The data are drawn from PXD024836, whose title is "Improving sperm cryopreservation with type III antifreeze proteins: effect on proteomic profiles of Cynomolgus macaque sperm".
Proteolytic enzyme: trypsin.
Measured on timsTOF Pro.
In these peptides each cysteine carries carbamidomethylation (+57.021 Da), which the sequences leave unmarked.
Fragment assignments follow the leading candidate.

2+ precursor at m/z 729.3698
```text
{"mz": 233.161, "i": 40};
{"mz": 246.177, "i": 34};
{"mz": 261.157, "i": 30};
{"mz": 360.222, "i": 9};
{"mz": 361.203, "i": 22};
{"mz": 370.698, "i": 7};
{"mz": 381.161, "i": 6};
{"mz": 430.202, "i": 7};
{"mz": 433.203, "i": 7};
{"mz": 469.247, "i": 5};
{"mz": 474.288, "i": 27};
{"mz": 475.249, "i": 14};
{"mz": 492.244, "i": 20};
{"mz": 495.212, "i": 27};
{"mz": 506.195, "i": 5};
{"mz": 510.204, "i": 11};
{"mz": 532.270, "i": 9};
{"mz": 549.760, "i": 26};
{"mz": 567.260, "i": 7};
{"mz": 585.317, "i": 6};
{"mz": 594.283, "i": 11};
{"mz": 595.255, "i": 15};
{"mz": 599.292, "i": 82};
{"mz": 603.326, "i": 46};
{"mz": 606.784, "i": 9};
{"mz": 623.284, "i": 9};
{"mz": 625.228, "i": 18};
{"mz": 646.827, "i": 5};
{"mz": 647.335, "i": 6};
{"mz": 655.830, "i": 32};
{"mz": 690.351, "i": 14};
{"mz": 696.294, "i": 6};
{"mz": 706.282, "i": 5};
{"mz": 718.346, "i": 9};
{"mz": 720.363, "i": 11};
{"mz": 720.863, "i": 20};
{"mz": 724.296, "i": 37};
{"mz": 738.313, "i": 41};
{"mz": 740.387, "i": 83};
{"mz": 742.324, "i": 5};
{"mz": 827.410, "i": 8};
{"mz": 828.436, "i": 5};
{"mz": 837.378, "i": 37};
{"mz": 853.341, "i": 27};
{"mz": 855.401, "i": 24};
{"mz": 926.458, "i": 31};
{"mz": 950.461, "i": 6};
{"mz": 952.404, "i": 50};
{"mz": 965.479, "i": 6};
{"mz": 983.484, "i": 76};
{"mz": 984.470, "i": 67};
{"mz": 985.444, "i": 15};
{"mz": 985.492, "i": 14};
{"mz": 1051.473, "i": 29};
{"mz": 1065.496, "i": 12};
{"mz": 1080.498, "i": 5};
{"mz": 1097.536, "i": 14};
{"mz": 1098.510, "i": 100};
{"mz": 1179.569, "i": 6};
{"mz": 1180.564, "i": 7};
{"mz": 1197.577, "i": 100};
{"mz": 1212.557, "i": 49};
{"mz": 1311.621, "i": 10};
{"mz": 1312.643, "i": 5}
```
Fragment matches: 233.161 a2 | 246.177 y2 | 261.157 b2 | 360.222 b3 | 361.203 y3 | 370.698 y6++ | 381.161 internal GWH | 474.288 y4 | 475.249 b4 | 492.244 y8++ | 495.212 internal HEID | 510.204 internal GWHE | 532.270 b5 | 549.760 y9++ | 585.317 y5-H2O | 599.292 y10++ | 603.326 y5 | 606.784 b10++ | 646.827 y11-H2O++ | 647.335 y11-H2O++ M+1 | 655.830 y11++ | 690.351 a6 | 718.346 b6 | 720.363 p-H2O++ | 720.863 p-NH3++ | 740.387 y6 | 827.410 a7 | 855.401 b7 | 926.458 y7 | 965.479 y8-H2O | 983.484 y8 | 1080.498 y9-H2O | 1097.536 b9 | 1098.510 y9 | 1179.569 y10-H2O | 1180.564 y10-NH3 | 1197.577 y10 | 1212.557 b10 | 1311.621 b11
Peptide candidates:
#1 FIVDGWHEIDVK, 0.99
PTMs: none
Elemental formula: C69H100N16O19
Calculated monoisotopic mass: 1456.7351 Da
Share of listed intensity explained: 70%
Bond coverage: 11 of 11
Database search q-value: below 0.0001
Observed mass: 1456.725 Da
Order taken from the database: none